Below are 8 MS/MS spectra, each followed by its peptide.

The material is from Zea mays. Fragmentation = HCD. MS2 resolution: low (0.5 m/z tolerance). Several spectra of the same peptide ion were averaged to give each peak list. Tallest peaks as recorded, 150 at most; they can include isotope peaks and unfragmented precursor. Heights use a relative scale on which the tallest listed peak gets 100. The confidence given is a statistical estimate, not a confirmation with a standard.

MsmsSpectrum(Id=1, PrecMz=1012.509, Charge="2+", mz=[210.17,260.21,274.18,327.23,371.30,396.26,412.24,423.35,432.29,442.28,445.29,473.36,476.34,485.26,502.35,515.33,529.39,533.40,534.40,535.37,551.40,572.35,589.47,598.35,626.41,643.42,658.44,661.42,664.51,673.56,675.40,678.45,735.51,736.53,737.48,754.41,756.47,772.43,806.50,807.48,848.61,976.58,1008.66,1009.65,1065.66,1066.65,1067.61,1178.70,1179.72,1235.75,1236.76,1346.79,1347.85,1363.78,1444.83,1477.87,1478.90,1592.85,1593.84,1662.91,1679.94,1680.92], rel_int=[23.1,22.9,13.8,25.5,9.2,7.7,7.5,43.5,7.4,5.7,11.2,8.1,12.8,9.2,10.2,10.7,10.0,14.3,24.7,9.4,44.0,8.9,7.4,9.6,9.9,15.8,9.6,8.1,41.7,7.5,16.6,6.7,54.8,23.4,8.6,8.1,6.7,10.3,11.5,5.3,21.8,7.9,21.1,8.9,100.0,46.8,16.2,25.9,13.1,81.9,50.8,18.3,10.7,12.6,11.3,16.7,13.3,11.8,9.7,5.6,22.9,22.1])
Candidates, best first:
1) ASSVSDNQGLGC(cam)IALQYIK, confident
What each peak is: 260.21 y2, 327.23 b4-H2O, 423.35 y3, 432.29 b5, 529.39 b6-H2O, 533.40 y4-H2O or y9²⁺, 534.40 y4-NH3, 535.37 y4-NH3+i, 551.40 y4, 643.42 b7-H2O, 661.42 b7, 664.51 y5, 735.51 y6, 736.53 y6+i, 772.43 b8-NH3, 848.61 y7, 1008.66 y8, 1009.65 y8+i, 1065.66 y9, 1066.65 y9+i, 1178.70 y10, 1179.72 y10+i, 1235.75 y11, 1236.76 y11+i, 1346.79 y12-NH3, 1347.85 y12-NH3+i, 1363.78 y12, 1477.87 y13, 1478.90 y13+i, 1592.85 y14, 1593.84 y14+i, 1662.91 y15-NH3, 1679.94 y15, 1680.92 y15+i

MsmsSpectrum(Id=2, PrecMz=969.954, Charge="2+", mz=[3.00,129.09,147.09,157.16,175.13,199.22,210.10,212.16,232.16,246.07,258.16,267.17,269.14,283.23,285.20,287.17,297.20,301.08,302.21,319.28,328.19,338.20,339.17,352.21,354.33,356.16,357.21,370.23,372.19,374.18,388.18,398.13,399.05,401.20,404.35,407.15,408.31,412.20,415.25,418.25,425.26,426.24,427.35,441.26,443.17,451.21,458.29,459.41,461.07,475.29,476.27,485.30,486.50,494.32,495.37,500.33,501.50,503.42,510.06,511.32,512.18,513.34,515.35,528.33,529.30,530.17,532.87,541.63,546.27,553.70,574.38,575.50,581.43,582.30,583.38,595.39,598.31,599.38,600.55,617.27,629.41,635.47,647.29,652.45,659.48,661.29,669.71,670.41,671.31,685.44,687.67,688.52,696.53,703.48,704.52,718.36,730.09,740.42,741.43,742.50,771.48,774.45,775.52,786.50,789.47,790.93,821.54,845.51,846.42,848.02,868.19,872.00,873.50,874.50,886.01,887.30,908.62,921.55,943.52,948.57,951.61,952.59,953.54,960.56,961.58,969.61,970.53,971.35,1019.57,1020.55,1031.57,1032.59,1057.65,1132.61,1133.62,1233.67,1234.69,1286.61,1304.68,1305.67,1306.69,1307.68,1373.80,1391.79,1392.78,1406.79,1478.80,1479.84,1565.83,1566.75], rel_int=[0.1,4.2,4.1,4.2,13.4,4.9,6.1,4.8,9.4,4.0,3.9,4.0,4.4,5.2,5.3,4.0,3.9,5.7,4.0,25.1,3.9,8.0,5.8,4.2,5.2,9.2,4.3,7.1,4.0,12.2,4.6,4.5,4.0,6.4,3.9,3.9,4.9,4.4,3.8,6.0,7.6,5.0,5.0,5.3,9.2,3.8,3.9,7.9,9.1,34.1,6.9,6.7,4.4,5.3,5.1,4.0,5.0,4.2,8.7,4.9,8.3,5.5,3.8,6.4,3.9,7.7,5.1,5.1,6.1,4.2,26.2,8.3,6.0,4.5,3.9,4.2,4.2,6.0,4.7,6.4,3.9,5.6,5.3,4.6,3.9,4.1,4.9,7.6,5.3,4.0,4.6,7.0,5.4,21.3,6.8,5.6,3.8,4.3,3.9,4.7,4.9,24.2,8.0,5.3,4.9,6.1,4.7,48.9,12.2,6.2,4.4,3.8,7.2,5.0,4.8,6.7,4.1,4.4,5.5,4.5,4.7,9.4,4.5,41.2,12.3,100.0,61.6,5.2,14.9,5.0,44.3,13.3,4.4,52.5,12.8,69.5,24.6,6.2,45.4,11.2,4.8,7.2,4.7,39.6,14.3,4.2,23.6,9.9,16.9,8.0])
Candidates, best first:
1) AASGSSSSATTADAAEVGVSGR, confident
What each peak is: 157.16 y1-H2O, 175.13 y1, 212.16 b3-H2O, 232.16 y2, 269.14 b4-H2O, 287.17 b4, 319.28 y3, 356.16 b5-H2O, 374.18 b5, 401.20 y4-NH3, 418.25 y4, 443.17 b6-H2O, 458.29 y5-NH3, 475.29 y5, 476.27 y5+i, 574.38 y6, 575.50 y6+i, 617.27 b8-H2O, 635.47 b8, 685.44 y7-H2O, 703.48 y7, 704.52 y7+i, 774.45 y8, 775.52 y8+i, 789.47 b10-H2O, 845.51 y9, 846.42 y9+i, 943.52 y10-NH3, 960.56 y10, 961.58 y10+i, 1031.57 y11, 1032.59 y11+i, 1132.61 y12, 1133.62 y12+i, 1233.67 y13, 1234.69 y13+i, 1286.61 y14-H2O, 1304.68 y14, 1305.67 y14+i, 1373.80 y15-H2O, 1391.79 y15, 1392.78 y15+i, 1478.80 y16, 1479.84 y16+i, 1565.83 y17, 1566.75 y17+i

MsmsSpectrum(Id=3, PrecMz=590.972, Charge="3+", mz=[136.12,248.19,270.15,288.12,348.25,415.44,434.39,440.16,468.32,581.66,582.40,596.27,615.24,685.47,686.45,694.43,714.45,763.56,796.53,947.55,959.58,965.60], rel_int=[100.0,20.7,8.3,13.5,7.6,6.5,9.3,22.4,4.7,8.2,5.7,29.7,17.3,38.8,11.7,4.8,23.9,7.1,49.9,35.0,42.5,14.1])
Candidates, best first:
1) ARPDSSVVYASFGSVTK, fairly confident
What each peak is: 136.12 immonium Y, 248.19 y2, 348.25 b7-H2O²⁺, 434.39 y4, 440.16 b4, 596.27 b6-H2O, 685.47 a7, 763.56 y15-H2O²⁺, 796.53 y8, 959.58 y9

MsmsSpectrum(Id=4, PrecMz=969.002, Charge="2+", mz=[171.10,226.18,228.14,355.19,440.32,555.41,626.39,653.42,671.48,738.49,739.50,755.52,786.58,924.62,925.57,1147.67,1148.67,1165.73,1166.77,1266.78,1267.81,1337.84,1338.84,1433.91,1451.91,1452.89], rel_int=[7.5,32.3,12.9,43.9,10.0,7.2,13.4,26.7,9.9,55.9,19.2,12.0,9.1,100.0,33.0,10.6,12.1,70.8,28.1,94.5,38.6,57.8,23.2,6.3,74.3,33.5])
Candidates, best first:
1) ENELNATQLSVLSSLYR, fairly confident
What each peak is: 226.18 b2-H2O, 355.19 b3-H2O, 653.42 b6-H2O, 671.48 b6, 738.49 y6, 739.50 y6+i, 755.52 b7-NH3, 924.62 y8, 925.57 y8+i, 1147.67 y10-H2O, 1148.67 y10-NH3, 1165.73 y10, 1166.77 y10+i, 1266.78 y11, 1267.81 y11+i, 1337.84 y12, 1338.84 y12+i, 1433.91 y13-H2O, 1451.91 y13, 1452.89 y13+i

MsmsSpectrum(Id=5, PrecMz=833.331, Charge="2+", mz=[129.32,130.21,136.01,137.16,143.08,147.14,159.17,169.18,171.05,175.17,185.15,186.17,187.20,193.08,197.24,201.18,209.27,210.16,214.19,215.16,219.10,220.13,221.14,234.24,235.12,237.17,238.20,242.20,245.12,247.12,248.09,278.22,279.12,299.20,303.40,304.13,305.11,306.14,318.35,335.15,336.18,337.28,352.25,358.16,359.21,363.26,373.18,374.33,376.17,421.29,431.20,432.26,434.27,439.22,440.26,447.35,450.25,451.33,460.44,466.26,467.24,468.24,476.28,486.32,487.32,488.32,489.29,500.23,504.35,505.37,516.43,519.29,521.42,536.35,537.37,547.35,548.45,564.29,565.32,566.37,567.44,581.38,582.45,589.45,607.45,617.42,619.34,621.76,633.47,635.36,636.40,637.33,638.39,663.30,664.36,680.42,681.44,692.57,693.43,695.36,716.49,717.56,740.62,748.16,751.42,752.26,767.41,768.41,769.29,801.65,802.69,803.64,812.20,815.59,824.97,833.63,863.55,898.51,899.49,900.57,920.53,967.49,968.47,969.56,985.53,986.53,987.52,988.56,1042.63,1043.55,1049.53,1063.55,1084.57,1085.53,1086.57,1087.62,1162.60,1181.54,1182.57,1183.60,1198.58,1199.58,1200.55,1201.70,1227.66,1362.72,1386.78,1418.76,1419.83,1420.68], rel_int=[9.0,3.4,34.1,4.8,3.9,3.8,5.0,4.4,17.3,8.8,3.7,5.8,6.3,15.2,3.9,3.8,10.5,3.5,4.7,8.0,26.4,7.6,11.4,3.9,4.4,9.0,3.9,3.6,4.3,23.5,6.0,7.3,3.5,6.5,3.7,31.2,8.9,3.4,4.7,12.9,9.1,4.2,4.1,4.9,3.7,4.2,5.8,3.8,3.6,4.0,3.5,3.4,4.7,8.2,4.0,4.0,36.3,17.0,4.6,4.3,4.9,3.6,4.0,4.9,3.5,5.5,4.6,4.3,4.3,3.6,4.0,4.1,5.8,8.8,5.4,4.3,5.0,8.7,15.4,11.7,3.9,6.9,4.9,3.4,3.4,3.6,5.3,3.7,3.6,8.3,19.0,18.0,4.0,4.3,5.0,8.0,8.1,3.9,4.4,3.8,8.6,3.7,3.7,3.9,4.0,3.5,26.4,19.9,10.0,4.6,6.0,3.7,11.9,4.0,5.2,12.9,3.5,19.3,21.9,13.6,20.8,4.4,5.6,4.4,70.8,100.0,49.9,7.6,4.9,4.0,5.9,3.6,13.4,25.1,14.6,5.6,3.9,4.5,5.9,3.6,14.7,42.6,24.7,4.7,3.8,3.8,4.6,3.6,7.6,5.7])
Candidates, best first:
1) DMGYN(deam)VSMMADSTSR, confident
What each peak is: 136.01 immonium Y, 175.17 y1, 219.10 a2, 247.12 b2, 304.13 b3, 363.26 y3, 439.22 a4, 450.25 y4, 467.24 b4, 547.35 y5-H2O, 564.29 b5-H2O, 565.32 y5, 619.34 y6-NH3, 636.40 y6, 663.30 b6-H2O, 664.36 b6-NH3, 681.44 b6, 751.42 b7-NH3, 767.41 y7, 898.51 y8, 899.49 b8, 900.57 b8+i, 967.49 y9-H2O, 968.47 y9-NH3, 969.56 y9-NH3+i, 985.53 y9, 1084.57 y10, 1181.54 y11-H2O, 1182.57 y11-NH3, 1183.60 y11-NH3+i, 1198.58 b11-H2O, 1199.58 y11, 1200.55 y11+i, 1362.72 y12

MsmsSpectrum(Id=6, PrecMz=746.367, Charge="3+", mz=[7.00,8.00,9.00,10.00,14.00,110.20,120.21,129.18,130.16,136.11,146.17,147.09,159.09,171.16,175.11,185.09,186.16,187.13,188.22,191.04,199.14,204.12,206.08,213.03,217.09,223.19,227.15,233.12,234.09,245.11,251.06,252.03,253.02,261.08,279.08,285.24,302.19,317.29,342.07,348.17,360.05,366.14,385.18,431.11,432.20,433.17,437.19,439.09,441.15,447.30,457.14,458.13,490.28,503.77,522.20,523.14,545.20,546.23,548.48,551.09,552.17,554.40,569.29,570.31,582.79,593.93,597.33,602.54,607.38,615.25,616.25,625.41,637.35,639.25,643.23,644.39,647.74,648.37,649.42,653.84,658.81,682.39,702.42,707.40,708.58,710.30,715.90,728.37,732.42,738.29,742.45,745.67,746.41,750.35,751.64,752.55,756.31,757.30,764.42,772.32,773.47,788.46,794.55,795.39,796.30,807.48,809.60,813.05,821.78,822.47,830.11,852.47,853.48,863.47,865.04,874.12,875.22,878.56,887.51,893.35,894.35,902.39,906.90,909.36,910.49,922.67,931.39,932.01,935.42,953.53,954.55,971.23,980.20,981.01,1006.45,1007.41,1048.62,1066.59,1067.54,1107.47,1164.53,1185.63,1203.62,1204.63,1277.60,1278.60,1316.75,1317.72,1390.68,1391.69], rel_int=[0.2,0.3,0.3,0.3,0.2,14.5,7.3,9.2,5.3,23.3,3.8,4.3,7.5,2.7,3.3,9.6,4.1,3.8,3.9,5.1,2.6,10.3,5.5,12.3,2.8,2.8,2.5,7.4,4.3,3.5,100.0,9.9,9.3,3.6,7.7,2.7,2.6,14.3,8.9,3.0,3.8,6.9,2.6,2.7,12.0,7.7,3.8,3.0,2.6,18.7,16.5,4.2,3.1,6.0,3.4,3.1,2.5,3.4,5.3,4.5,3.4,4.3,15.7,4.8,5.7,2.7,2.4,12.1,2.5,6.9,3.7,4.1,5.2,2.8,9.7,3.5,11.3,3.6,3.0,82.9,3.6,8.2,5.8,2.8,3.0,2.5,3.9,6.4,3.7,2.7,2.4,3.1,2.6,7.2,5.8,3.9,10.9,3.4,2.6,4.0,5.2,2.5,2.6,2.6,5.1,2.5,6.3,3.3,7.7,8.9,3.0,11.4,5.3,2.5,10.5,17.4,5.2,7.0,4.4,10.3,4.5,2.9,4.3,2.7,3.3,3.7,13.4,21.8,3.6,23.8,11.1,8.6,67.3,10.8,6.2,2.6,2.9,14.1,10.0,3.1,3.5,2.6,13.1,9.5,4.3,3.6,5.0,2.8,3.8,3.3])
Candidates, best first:
1) DYPDEDWLHLTGLIHDLGK, confident
What each peak is: 110.20 immonium H, 129.18 y1-H2O, 136.11 immonium Y, 147.09 y1, 159.09 immonium W, 204.12 y2, 251.06 a2, 261.08 b2-H2O, 279.08 b2, 317.29 y3, 348.17 a3, 432.20 y4, 569.29 y5, 570.31 y5+i, 602.54 y11²⁺, 643.23 b10²⁺, 653.84 y17³⁺, 682.39 y6, 852.47 y8, 853.48 y8+i, 865.04 y15-H2O²⁺, 874.12 y15²⁺, 893.35 a7, 931.39 y16²⁺, 953.53 y9, 954.55 y9+i, 980.20 y17²⁺, 1066.59 y10, 1067.54 y10+i, 1203.62 y11, 1204.63 y11+i, 1316.75 y12, 1317.72 y12+i

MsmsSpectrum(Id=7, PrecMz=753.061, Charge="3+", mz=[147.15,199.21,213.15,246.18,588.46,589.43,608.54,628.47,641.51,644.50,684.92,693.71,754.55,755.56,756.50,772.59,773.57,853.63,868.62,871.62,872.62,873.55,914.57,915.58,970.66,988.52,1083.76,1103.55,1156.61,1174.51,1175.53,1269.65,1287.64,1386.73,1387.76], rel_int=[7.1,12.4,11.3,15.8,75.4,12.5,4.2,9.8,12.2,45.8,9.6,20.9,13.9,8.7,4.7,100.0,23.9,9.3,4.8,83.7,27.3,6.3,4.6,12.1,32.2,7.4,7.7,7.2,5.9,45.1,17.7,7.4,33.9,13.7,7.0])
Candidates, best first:
1) DAGETGEGKEEALVVLATQLAR, fairly confident
What each peak is: 246.18 y2, 588.46 y5, 589.43 y5+i, 641.51 y6-H2O, 644.50 b13²⁺, 684.92 b14-H2O²⁺, 693.71 b14²⁺, 772.59 y7, 773.57 y7+i, 853.63 y8-H2O, 871.62 y8, 872.62 y8+i, 970.66 y9, 1083.76 y10, 1103.55 b11, 1156.61 b12-H2O, 1174.51 b12, 1175.53 b12+i, 1269.65 b13-H2O, 1287.64 b13, 1386.73 b14, 1387.76 b14+i

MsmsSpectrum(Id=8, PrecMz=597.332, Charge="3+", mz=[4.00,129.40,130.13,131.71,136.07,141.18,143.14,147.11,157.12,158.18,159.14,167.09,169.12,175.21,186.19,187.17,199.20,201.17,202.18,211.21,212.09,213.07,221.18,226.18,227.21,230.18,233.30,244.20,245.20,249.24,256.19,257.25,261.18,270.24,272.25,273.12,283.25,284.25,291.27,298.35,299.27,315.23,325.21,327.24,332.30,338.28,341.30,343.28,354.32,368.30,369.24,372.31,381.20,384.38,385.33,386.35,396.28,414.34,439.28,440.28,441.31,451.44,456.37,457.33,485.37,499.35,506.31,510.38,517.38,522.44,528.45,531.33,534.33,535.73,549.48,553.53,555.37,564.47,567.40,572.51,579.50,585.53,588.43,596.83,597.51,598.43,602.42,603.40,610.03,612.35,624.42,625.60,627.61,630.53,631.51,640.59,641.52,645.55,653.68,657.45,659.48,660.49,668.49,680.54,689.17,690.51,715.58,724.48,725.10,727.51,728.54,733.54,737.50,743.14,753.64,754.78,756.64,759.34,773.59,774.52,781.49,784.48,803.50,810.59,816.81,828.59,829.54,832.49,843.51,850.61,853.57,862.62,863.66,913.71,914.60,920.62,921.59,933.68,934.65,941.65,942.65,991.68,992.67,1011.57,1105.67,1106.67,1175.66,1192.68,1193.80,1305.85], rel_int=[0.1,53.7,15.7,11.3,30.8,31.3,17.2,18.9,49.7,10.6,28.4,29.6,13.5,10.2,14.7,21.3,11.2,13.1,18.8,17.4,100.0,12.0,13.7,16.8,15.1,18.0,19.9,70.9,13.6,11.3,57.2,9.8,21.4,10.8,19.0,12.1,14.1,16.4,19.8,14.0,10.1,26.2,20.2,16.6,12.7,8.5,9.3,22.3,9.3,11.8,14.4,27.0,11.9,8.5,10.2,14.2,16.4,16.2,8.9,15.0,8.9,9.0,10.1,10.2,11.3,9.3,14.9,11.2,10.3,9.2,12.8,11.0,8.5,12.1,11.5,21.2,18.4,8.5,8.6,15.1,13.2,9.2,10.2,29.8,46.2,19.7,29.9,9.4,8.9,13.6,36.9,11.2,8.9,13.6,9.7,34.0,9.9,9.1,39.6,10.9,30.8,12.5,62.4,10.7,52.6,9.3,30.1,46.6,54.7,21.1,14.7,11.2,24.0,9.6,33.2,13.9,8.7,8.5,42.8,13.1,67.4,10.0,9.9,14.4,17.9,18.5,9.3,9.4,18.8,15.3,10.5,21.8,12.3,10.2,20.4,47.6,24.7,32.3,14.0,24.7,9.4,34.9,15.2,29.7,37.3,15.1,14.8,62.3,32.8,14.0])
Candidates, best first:
1) ASALAALSNAFNSSLKPK, confident
What each peak is: 130.13 y1-NH3, 147.11 y1, 159.14 b2, 202.18 a3, 226.18 y2-H2O, 230.18 b3, 244.20 y2, 325.21 b4-H2O, 343.28 b4, 354.32 y3-H2O, 372.31 y3, 396.28 b5-H2O, 414.34 b5, 485.37 y4 or b6, 553.53 y10²⁺, 555.37 y5-NH3, 572.51 y5, 610.03 b13²⁺, 653.68 y12²⁺ or b14²⁺, 659.48 y6, 660.49 y6+i, 689.17 y13²⁺, 724.48 y14²⁺, 773.59 y7, 774.52 y7+i, 816.81 y16²⁺, 920.62 y8, 921.59 y8+i, 991.68 y9, 992.67 y9+i, 1105.67 y10, 1106.67 y10+i, 1192.68 y11, 1193.80 y11+i, 1305.85 y12 or b14